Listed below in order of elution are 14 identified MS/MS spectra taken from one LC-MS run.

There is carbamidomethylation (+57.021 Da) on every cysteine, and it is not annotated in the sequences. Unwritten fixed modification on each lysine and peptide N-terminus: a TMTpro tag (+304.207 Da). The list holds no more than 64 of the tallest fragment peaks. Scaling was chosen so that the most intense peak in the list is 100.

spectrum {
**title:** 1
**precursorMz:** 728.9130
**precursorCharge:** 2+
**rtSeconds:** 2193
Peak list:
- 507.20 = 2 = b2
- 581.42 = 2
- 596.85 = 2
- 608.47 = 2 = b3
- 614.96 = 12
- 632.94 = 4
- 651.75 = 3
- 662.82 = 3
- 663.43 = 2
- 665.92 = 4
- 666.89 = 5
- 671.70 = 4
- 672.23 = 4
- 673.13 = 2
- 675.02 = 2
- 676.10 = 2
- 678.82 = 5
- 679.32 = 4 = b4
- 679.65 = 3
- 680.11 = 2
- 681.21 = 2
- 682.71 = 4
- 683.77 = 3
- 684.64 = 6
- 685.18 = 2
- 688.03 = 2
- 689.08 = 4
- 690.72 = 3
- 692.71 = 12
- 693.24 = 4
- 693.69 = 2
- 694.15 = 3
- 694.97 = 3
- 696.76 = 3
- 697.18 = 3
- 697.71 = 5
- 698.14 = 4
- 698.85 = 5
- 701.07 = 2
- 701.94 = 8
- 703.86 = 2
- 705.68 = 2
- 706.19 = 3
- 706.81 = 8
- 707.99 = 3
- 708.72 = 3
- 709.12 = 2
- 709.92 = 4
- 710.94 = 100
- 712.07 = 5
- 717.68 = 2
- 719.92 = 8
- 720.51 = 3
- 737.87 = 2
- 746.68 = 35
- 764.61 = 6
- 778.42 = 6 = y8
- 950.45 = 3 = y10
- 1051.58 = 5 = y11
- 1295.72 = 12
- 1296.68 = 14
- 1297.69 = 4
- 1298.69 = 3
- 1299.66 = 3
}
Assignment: TTTAPAAVAHGR (confidence 90%)
Monoisotopic mass: 1455.8119 Da; Precursor mass error: -0.3 ppm; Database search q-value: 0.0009; Stretches of unproven order: P5-R12

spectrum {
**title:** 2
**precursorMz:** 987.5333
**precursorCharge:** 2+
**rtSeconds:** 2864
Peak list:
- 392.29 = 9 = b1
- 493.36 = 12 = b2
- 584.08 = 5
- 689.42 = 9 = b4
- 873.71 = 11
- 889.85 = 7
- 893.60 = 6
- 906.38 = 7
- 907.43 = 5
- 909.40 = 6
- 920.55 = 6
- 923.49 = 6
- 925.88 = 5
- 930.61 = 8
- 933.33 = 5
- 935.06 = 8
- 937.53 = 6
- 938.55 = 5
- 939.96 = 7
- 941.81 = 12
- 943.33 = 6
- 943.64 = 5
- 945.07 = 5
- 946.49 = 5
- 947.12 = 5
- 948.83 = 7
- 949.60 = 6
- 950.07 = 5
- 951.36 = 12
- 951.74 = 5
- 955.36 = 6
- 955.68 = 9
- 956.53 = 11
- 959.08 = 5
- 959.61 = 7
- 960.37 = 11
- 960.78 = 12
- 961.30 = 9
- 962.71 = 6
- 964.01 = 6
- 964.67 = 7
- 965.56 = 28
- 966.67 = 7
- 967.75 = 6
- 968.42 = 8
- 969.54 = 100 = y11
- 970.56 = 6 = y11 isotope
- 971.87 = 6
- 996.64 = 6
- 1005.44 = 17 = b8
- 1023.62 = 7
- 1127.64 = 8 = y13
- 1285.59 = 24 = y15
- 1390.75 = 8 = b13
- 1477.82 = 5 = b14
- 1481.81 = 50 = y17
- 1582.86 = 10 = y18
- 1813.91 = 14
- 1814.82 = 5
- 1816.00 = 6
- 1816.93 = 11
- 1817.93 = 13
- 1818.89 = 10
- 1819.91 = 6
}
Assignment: STPVGTGTGAGTVSPGPAR (confidence 90%)
Monoisotopic mass: 1973.0503 Da; Precursor mass error: +0.9 ppm; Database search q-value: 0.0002; Stretches of unproven order: P3-V4, G5-T6, G7-T8, G9-V13, P15-R19

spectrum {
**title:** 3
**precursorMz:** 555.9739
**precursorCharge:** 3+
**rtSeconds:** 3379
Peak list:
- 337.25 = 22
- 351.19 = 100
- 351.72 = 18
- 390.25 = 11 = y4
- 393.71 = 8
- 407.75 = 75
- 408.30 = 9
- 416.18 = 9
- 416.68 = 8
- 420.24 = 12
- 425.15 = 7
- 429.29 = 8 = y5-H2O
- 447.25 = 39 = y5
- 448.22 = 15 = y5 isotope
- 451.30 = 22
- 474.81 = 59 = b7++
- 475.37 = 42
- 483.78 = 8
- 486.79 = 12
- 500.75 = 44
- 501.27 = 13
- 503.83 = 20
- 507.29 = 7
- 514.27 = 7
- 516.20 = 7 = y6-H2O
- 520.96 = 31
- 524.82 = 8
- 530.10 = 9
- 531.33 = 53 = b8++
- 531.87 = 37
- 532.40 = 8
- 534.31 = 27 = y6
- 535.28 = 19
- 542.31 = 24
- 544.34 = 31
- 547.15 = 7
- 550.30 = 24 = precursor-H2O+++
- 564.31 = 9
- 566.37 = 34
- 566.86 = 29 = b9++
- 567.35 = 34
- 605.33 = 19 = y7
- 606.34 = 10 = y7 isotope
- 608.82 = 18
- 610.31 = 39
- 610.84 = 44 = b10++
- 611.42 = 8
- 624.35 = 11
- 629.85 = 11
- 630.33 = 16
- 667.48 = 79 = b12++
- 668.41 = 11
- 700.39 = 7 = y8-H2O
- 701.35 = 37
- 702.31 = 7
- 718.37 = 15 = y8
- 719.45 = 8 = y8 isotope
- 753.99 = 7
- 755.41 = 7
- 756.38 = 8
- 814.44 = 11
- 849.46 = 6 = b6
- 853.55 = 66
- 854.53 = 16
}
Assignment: SVAASEVIASGGGTR (confidence 90%)
Monoisotopic mass: 1664.9018 Da; Precursor mass error: -1.2 ppm; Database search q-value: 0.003; Stretches of unproven order: S1-E6, G13-R15

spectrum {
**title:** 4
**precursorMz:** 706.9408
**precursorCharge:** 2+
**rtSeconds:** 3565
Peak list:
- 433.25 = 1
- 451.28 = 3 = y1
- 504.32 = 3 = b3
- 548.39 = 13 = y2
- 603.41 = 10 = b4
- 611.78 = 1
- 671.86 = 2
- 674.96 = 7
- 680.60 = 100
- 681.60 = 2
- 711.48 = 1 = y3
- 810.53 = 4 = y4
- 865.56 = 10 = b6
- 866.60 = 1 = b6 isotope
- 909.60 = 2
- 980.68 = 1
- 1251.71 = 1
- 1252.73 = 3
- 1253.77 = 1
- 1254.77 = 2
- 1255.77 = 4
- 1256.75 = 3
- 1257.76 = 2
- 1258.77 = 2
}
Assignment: GAAVVYPK (confidence 99%)
Monoisotopic mass: 1411.8684 Da; Precursor mass error: -1.0 ppm; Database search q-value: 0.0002; Stretches of unproven order: G1-A3

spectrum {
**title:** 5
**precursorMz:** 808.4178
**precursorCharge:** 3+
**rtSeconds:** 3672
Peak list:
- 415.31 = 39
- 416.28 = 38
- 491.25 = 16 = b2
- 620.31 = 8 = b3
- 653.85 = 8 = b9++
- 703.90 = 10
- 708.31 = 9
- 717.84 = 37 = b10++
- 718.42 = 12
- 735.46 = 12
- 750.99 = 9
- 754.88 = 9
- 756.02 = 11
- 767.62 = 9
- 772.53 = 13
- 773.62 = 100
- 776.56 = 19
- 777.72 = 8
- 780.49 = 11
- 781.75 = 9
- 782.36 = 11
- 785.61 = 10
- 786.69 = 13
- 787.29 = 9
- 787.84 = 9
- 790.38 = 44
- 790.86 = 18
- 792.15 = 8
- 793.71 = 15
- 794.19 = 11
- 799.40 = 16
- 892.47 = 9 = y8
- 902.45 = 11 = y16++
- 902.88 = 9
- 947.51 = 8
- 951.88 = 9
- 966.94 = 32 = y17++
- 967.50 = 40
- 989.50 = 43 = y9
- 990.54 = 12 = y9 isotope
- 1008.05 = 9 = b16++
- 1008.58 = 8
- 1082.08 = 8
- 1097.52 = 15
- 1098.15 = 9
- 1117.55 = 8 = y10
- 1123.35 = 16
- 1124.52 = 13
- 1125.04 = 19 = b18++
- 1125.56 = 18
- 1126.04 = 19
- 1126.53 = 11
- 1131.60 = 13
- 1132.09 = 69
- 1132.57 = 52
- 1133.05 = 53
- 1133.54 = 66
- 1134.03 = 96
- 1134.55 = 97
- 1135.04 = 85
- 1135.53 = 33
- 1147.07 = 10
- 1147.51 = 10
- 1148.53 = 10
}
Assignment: GEERPTGQFQPGQQGLFSR (confidence 90%)
Monoisotopic mass: 2422.2314 Da; Precursor mass error: +0.1 ppm; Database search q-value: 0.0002; Stretches of unproven order: G1-E2, R4-F9, G12-L16, F17-S18

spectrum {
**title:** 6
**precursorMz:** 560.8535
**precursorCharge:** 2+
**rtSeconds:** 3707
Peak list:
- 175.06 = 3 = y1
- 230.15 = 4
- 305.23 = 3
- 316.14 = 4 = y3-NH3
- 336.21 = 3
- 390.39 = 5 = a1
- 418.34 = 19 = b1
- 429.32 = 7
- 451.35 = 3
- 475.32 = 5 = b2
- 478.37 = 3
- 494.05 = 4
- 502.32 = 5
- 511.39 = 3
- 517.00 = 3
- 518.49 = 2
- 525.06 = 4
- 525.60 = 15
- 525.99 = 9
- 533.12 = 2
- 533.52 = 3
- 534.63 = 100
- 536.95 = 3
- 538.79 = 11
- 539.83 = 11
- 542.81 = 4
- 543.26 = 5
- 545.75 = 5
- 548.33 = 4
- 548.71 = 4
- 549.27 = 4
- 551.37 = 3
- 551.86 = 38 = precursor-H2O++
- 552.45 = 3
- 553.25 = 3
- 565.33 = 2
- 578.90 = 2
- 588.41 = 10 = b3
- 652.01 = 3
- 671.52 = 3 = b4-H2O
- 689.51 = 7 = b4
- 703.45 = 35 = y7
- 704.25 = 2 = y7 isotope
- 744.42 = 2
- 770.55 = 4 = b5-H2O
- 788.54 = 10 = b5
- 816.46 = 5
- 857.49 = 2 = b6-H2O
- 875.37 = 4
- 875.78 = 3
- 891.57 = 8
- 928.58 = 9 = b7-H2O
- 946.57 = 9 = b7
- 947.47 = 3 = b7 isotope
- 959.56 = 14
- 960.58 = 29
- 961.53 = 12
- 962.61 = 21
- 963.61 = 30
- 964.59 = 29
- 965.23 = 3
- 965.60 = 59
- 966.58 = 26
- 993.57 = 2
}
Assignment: IGITVSAR (confidence 99%)
Monoisotopic mass: 1119.6936 Da; Precursor mass error: -1.1 ppm; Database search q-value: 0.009; Stretches of unproven order: S6-A7

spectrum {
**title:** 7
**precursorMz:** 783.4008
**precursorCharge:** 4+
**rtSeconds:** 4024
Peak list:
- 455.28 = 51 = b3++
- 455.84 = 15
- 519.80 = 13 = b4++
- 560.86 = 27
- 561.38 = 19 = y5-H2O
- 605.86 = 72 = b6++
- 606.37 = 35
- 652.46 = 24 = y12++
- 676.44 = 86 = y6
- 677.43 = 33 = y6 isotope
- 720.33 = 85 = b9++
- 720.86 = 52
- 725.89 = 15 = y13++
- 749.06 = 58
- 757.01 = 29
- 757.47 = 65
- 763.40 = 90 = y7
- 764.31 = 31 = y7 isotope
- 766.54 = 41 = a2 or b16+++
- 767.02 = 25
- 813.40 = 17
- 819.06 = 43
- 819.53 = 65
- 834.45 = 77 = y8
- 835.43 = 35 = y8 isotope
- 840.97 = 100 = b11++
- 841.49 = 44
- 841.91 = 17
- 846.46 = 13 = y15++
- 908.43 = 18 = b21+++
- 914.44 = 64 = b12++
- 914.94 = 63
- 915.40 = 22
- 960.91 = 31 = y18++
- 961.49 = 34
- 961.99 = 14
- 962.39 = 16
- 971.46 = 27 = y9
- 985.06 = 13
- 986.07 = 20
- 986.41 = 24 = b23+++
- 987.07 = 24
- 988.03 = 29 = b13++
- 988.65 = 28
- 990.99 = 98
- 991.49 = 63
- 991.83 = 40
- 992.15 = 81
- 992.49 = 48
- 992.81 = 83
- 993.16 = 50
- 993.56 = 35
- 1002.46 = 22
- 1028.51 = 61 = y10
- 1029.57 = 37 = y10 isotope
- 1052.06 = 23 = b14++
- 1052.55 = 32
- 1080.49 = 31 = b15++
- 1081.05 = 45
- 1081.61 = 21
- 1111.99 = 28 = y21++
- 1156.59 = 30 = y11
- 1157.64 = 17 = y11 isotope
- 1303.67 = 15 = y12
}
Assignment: GKDEGDGGDQIFFQGHASPGIYAR (confidence 99%)
Monoisotopic mass: 3129.5765 Da; Precursor mass error: -0.8 ppm; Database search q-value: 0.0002; Stretches of unproven order: G1-D3, G5-D6, G7-D9, Q10-I11, P19-I21, Y22-A23

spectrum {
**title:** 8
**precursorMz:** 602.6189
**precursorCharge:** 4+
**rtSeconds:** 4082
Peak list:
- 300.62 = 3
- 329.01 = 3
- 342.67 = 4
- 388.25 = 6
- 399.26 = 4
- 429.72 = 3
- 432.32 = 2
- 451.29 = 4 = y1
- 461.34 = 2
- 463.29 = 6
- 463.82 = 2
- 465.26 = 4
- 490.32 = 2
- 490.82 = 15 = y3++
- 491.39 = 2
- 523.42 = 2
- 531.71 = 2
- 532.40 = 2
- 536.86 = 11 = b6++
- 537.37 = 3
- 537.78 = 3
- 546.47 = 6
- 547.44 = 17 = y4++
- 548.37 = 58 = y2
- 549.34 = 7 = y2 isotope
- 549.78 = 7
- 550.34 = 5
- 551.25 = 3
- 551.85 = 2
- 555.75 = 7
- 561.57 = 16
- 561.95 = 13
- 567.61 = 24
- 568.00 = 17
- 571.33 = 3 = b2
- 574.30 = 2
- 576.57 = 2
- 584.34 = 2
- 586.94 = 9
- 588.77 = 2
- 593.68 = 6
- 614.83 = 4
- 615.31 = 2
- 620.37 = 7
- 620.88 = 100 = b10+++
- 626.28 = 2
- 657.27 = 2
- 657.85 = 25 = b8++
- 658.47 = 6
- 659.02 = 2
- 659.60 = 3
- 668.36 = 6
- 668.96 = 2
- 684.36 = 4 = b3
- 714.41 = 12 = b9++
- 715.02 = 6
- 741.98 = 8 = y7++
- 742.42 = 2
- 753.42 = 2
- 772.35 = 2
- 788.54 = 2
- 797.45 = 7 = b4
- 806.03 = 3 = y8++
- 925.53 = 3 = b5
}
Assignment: HEILQM[Oxidation]ELLKPK (confidence 99%)
Monoisotopic mass: 2406.4490 Da; Precursor mass error: -1.0 ppm; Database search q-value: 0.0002; Stretches of unproven order: H1-E2, E7-L8

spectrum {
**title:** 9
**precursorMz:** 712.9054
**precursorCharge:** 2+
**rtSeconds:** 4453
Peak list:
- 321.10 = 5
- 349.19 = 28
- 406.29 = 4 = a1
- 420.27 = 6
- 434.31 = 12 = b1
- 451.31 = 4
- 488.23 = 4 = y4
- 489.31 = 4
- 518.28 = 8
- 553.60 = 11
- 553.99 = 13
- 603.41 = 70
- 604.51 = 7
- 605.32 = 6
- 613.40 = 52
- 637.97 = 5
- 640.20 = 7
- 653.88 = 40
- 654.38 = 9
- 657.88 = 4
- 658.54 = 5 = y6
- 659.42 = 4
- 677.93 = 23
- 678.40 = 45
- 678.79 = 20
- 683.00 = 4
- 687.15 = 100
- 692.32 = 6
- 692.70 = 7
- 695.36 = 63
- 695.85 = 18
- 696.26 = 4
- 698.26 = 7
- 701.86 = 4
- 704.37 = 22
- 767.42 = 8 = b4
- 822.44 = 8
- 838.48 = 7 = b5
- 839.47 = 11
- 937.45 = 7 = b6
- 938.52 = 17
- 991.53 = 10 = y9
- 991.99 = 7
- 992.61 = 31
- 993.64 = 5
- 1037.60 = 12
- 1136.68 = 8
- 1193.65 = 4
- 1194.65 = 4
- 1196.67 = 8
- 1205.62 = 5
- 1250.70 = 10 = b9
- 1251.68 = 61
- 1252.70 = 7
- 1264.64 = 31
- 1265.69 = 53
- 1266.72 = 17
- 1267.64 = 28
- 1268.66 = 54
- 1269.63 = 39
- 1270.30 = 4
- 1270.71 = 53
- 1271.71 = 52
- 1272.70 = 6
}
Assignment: EGLYAVVVDR (confidence 90%)
Monoisotopic mass: 1423.7996 Da; Precursor mass error: -2.3 ppm; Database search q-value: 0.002; Stretches of unproven order: G2-Y4, V7-D9

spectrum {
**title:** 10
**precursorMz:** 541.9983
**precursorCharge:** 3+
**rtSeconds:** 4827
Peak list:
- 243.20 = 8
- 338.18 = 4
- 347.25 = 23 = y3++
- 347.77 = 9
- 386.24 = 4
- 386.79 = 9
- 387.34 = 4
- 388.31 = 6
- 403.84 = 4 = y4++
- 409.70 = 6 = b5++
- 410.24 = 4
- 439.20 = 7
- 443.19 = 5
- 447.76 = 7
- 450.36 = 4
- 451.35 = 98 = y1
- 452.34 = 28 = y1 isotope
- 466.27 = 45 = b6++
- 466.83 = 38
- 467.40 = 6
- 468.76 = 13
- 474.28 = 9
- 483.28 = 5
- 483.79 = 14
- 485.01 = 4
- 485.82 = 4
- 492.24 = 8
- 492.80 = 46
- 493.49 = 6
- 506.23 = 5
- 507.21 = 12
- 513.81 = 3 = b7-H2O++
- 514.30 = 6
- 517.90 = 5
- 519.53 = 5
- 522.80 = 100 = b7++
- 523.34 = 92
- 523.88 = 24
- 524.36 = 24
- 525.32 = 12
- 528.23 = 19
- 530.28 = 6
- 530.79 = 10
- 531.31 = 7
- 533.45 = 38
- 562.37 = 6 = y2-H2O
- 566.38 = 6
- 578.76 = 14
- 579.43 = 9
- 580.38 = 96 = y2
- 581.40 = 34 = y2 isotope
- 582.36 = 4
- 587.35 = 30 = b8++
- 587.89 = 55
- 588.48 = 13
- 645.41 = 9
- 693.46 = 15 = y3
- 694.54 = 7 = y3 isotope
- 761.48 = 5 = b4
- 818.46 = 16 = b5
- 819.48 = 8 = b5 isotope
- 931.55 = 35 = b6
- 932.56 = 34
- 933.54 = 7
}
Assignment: LVDEGLLEK (confidence 99%)
Monoisotopic mass: 1622.9740 Da; Precursor mass error: -0.6 ppm; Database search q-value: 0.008; Stretches of unproven order: L1-E4

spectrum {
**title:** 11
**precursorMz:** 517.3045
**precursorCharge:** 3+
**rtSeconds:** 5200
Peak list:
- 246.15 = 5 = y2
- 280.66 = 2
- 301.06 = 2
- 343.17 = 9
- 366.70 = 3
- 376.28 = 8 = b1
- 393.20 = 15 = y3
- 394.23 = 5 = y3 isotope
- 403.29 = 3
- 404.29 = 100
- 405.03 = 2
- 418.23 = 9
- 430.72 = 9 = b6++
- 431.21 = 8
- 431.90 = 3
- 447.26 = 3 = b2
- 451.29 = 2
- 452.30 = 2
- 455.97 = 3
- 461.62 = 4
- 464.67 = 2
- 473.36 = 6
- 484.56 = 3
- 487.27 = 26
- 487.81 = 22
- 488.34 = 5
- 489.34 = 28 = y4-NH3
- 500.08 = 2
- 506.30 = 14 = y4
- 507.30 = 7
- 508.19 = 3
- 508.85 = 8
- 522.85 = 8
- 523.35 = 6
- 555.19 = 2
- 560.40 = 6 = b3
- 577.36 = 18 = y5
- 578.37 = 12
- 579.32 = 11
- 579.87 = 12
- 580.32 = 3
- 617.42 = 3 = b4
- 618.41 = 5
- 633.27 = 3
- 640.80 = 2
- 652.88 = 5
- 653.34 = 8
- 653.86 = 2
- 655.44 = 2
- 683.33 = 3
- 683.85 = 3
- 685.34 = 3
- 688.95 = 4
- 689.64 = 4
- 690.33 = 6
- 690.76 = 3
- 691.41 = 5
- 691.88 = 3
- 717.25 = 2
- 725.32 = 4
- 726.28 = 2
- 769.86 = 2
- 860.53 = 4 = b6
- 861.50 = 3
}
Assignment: AAIGDQLALFAR (confidence 99%)
Monoisotopic mass: 1548.8949 Da; Precursor mass error: -2.1 ppm; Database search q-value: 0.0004; Stretches of unproven order: D5-Q6, A11-R12

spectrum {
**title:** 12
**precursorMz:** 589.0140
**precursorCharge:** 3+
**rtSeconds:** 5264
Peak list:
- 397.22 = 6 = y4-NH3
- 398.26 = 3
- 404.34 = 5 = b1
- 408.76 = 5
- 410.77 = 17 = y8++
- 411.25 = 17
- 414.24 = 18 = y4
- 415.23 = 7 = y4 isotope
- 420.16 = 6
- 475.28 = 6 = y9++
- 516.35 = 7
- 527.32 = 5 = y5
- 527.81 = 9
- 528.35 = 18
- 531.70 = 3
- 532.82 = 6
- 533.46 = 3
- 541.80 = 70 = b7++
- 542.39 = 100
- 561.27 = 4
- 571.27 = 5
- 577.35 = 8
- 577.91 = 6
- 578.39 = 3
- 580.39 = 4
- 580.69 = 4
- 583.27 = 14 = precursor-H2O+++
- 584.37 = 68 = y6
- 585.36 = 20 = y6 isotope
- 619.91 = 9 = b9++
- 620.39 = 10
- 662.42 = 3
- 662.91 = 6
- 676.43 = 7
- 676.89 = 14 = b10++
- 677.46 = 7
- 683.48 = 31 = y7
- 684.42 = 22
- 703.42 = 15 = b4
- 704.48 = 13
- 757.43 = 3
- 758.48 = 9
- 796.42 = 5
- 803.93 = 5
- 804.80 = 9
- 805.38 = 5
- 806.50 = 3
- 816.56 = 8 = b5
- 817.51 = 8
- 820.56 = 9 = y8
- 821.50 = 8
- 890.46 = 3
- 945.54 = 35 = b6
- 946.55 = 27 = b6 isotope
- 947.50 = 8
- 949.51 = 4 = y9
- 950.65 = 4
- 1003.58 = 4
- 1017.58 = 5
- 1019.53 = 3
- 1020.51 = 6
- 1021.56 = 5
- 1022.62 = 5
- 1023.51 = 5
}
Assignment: VGELLEHVGLPAAR (confidence 99%)
Monoisotopic mass: 1764.0219 Da; Precursor mass error: -1.0 ppm; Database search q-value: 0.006; Stretches of unproven order: G2-L4, P11-R14

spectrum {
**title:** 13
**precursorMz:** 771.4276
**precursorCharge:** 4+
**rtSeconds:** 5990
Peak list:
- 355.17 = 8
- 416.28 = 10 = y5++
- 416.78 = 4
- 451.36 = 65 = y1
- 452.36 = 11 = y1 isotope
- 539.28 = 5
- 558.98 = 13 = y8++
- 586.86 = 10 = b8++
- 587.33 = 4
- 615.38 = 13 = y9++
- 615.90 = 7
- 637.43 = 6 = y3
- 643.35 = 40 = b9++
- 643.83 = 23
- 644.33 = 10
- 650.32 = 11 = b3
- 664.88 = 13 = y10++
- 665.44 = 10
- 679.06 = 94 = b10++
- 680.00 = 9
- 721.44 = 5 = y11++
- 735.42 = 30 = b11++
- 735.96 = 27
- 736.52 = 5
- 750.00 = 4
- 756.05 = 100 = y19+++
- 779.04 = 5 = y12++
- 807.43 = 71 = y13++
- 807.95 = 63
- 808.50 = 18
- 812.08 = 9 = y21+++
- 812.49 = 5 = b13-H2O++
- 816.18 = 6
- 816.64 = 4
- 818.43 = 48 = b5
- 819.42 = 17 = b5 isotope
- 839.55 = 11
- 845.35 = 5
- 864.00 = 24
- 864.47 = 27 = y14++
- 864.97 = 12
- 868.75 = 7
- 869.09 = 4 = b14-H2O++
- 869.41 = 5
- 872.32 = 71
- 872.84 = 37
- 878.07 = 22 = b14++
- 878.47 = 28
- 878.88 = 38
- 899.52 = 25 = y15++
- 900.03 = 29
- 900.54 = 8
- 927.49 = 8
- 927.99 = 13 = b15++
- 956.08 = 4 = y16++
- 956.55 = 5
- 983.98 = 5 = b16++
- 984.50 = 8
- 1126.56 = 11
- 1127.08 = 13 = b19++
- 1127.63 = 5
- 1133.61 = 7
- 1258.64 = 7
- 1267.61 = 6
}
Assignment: SEEPAPEQLAIGDLVIDVAGHSVK (confidence 99%)
Monoisotopic mass: 3081.6843 Da; Precursor mass error: -1.0 ppm; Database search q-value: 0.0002; Stretches of unproven order: S1-E3, P4-A5, P6-Q8, D17-A19, G20-H21, S22-V23

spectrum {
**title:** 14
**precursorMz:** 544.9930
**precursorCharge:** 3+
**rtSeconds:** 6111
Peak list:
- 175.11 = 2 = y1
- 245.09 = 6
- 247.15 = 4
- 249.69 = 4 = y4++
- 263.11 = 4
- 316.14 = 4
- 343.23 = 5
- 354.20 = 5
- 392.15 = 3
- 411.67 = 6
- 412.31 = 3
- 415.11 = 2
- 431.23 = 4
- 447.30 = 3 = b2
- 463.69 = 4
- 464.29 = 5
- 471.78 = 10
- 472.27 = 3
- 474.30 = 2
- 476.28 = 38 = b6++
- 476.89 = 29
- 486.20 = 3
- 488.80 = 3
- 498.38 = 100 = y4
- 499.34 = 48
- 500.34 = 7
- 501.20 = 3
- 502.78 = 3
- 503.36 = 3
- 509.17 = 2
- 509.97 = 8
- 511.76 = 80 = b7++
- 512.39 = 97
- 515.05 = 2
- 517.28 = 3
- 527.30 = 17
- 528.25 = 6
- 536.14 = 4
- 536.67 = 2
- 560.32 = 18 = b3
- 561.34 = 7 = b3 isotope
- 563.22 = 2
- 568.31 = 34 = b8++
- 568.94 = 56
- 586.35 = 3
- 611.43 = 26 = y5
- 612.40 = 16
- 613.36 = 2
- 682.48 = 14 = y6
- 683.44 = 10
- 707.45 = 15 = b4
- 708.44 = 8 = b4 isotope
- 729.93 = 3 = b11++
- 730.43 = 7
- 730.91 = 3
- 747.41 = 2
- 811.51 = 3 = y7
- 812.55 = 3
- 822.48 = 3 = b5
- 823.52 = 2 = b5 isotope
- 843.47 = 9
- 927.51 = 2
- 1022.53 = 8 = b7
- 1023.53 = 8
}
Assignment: AALFDEALPLLR (confidence 99%)
Monoisotopic mass: 1631.9571 Da; Precursor mass error: +0.0 ppm; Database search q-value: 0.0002; Stretches of unproven order: A1-A2, P9-L11

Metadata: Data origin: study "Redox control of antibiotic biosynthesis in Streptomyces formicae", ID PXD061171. Sample species: Streptomyces formicae. Protein cleavage by trypsin. The mass spectrometer used was Orbitrap Eclipse, with CID as the fragmentation method. The fragment scans are low resolution (about ±0.5 m/z).